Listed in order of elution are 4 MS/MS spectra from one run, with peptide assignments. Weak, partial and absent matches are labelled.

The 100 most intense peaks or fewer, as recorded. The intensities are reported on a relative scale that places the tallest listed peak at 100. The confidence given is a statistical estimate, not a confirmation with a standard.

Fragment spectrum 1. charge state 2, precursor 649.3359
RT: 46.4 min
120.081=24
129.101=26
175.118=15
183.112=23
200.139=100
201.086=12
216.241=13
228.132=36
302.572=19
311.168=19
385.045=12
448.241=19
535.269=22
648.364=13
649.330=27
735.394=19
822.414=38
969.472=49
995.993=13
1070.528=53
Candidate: NLTFSSISAETK (99%)
Explained intensity: 77%
Matched peaks:
immonium F: 120.081
y1-H2O+: 129.101
a2+: 200.139
internal AE: 201.086
b2+: 228.132
b3-H2O+: 311.168
y4+: 448.241
y5+: 535.269
precursor++: 649.330
y8+: 822.414
y9+: 969.472
y10+: 1070.528

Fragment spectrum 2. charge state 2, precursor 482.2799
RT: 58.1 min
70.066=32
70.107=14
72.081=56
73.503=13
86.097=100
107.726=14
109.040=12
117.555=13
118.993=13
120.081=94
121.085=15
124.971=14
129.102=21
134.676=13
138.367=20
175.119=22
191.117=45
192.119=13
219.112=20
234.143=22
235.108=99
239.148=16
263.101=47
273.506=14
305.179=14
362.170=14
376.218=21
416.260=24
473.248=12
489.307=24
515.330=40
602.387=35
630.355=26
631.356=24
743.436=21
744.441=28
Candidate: DFVILAASK (99%)
Explained intensity: 57%
Matched peaks:
immonium V: 72.081
immonium L/I: 86.097
immonium F: 120.081
immonium F isotope: 121.085
y1-H2O+: 129.102
y2+: 234.143
a2+: 235.108
b2+: 263.101
y3+: 305.179
b3+: 362.170
y4+: 376.218
y8-NH3++: 416.260
y5+: 489.307
y6+: 602.387

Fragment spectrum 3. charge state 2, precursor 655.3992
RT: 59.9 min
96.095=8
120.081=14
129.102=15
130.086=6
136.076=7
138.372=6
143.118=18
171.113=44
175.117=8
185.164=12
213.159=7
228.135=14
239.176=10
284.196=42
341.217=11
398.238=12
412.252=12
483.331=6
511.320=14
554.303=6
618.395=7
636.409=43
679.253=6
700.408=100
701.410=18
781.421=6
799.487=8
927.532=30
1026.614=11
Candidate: AVLVGAVPPLM(+15.99)VK (90%)
Explained intensity: 81%
Matched peaks:
y1-H2O+: 129.102
y1-NH3+: 130.086
a2+: 143.118
b2+: 171.113
internal VL-CO: 185.164
internal VL: 213.159
internal VGA: 228.135
b3+: 284.196
internal LVGA: 341.217
a6+: 483.331
b6+: 511.320
internal PPLM(+15.99)V: 554.303
y6-CH4SO+: 636.409
y6+: 700.408
y6+ isotope: 701.410
y7+: 799.487
y9+: 927.532
y10+: 1026.614

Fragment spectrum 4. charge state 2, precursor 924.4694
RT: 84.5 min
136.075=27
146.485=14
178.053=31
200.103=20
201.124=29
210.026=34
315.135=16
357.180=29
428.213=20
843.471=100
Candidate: DIQAWEYVPLGPFNAK (60%)
Matched peaks:
immonium Y: 136.075
internal QA: 200.103
a2+: 201.124
b3+: 357.180
b4+: 428.213
y8+: 843.471

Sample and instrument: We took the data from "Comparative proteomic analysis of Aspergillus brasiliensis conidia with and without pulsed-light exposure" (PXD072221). The biological material was derived from Aspergillus brasiliensis CBS 101740. The sample: strain: CBS 101740; material: conidia; treatment: pulsed light; dose: 1.24 J/cm2. The digest was prepared with trypsin. The experiment used Q Exactive HF as its mass spectrometer.